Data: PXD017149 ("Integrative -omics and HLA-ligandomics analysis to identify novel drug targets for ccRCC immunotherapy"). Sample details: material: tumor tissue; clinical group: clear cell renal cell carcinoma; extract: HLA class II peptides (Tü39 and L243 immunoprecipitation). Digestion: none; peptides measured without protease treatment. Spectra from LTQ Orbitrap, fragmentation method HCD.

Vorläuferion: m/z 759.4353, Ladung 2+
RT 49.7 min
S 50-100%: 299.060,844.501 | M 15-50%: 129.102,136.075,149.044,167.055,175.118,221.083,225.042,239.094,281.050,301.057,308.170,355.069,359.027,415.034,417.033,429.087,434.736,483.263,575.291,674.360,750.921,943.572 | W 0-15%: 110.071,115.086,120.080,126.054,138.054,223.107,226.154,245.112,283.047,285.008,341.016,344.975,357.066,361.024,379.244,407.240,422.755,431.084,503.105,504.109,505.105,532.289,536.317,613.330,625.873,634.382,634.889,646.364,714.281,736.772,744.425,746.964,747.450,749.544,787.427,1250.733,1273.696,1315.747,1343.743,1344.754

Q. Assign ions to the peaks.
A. 844.501 y8; 175.118 y1; 575.291 b5; 674.360 b6; 136.075 Y immonium; 943.572 y9; 434.736 b8^2; 483.263 b9^2; 750.921 precursor-NH3^2; 646.364 a6; 223.107 a2; 1344.754 b13 13C; 747.450 y7; 1343.743 b13; 422.755 y8^2; 625.873 y12-NH3^2; 1315.747 a13; 634.889 y12^2 13C; 634.382 y12^2; 536.317 y5-NH3; 1250.733 y12-NH3

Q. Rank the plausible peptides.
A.
* SYPARVPPPPPIAR [very strong]